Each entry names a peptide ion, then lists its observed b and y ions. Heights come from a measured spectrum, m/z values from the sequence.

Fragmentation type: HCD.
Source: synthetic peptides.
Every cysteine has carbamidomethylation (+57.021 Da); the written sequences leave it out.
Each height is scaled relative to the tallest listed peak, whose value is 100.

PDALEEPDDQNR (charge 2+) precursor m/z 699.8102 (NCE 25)
BEGIN PEAKS
213.087 : 26.3% b2
284.124 : 58.9% b3
289.162 : 2.2% y2
372.667 : 1.0% y6^2
397.208 : 33.1% b4
417.220 : 11.2% y3
526.251 : 32.8% b5
532.247 : 10.0% y4
558.252 : 1.6% y9^2
593.770 : 2.1% y10^2
647.274 : 2.7% y5
655.293 : 42.7% b6
744.327 : 100.0% y6
752.346 : 1.1% b7
867.373 : 3.0% b8
873.370 : 44.4% y7
982.400 : 3.0% b9
1002.412 : 48.7% y8
1115.496 : 13.7% y9
1186.533 : 13.0% y10
1301.560 : 7.6% y11
END PEAKS

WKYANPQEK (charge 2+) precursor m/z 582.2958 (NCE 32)
BEGIN PEAKS
147.113 : 5.2% y1
276.155 : 6.0% y2
315.182 : 13.0% b2
332.166 : 0.3% b5^2
380.692 : 0.9% b6^2
404.214 : 1.8% y3
425.209 : 0.2% y7^2
444.722 : 0.4% b7^2
478.245 : 10.7% b3
489.256 : 22.4% y8^2
501.267 : 49.7% y4
509.243 : 0.4% b8^2
549.282 : 1.6% b4
615.310 : 14.4% y5
663.325 : 2.7% b5
686.347 : 25.1% y6
760.378 : 0.5% b6
849.410 : 100.0% y7
888.436 : 1.3% b7
977.505 : 11.1% y8
1017.479 : 1.0% b8
END PEAKS

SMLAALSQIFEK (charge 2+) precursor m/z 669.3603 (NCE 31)
BEGIN PEAKS
147.113 : 32.3% y1
219.080 : 77.6% b2
332.164 : 71.5% b3
403.201 : 14.1% b4
423.224 : 19.8% y3
474.238 : 18.7% b5
536.308 : 9.7% y4
664.366 : 14.9% y5
751.398 : 81.3% y6
864.483 : 67.3% y7
935.520 : 93.6% y8
1006.557 : 100.0% y9
1119.641 : 37.7% y10
END PEAKS

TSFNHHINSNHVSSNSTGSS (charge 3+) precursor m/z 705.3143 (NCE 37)
BEGIN PEAKS
106.050 : 14.8% y1
189.087 : 25.6% b2
193.082 : 65.7% y2
250.103 : 5.3% y3
336.155 : 1.6% b3
362.662 : 2.0% b6^2
450.198 : 5.9% b4
476.225 : 7.7% b8^2
519.741 : 5.0% b9^2
576.763 : 18.7% b10^2
587.257 : 35.9% b5
639.271 : 6.7% y13^2
645.292 : 100.0% b11^2
694.826 : 25.9% b12^2
695.813 : 4.9% y14^2
724.316 : 51.6% b6
738.342 : 17.2% b13^2
764.343 : 9.1% y15^2
781.858 : 5.7% b14^2
837.400 : 28.1% b7
838.880 : 18.3% b15^2
882.396 : 3.3% b16^2
951.443 : 10.9% b8
1038.475 : 6.6% b9
1152.518 : 45.1% b10
1289.577 : 8.5% b11
1388.645 : 3.0% b12
END PEAKS

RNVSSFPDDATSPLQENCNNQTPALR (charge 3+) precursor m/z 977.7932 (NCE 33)
BEGIN PEAKS
175.119 : 19.4% y1
271.151 : 2.6% b2
288.203 : 8.5% y2
359.240 : 4.4% y3
370.220 : 4.3% b3
456.293 : 100.0% y4
509.733 : 4.8% b9^2
537.261 : 1.8% y9^2
544.284 : 10.8% b5
545.252 : 6.2% b10^2
557.341 : 28.2% y5
594.283 : 0.9% y10^2
595.775 : 2.1% b11^2
685.399 : 10.9% y6
691.352 : 56.7% b6
722.833 : 1.3% y12^2
799.442 : 11.9% y7
827.902 : 10.0% y14^2
871.418 : 1.4% y15^2
872.910 : 1.1% b16^2
903.432 : 16.9% b8
913.485 : 14.4% y8
1018.459 : 30.7% b9
1072.487 : 1.2% y19^2
1073.516 : 14.7% y9
1089.496 : 11.2% b10
1121.014 : 1.2% y20^2
1187.559 : 20.9% y10
1190.544 : 10.7% b11
1277.576 : 27.7% b12
1316.601 : 21.2% y11
1444.660 : 11.6% y12
1487.713 : 6.2% b14
1557.744 : 2.6% y13
1615.771 : 2.9% b15
1654.797 : 10.1% y14
1741.829 : 1.4% y15
1744.814 : 1.3% b16
END PEAKS

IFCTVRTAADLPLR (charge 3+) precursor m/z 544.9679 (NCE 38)
BEGIN PEAKS
175.119 : 41.7% y1
193.132 : 2.1% y3^2
261.160 : 8.8% b2
288.203 : 3.2% y2
385.256 : 18.6% y3
421.190 : 1.6% b3
498.340 : 100.0% y4
506.799 : 4.1% y9^2
556.333 : 8.5% y10^2
606.857 : 26.8% y11^2
613.367 : 6.6% y5
684.404 : 7.9% y6
686.872 : 94.2% y12^2
755.441 : 7.2% y7
760.406 : 61.8% y13^2
856.489 : 12.4% y8
1135.556 : 6.6% b10
1345.693 : 2.0% b12
END PEAKS